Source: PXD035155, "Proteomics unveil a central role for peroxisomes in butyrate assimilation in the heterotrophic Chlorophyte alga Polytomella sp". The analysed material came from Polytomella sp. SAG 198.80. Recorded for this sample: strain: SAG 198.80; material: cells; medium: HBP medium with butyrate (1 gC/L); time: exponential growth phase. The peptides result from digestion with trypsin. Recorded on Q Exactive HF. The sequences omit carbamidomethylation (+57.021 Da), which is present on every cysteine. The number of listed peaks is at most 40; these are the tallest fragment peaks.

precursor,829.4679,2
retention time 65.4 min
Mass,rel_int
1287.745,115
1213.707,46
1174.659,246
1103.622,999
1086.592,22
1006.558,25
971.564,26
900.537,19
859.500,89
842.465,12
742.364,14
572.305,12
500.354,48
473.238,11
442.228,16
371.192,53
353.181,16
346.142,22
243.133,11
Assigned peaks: 243.133 b2 | 353.181 b3-H2O | 371.192 b3 | 442.228 internal EQLA | 473.238 internal PFDL | 500.354 y4 | 572.305 internal PFDLV | 859.500 y7 | 1086.592 y9-NH3 | 1103.622 y9 | 1174.659 y10 | 1287.745 y11
Peptide: IEQLAPFPFDLVLR
Confidence: 99%
Modifications: none; Molecular formula: C80H124N18O20; Mass error: -1.6 ppm; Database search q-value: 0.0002; Precursor neutral mass: 1656.921 Da; Order not fixed by the main ion series: I1-E2, P6-F7, P8-D10, L11-R14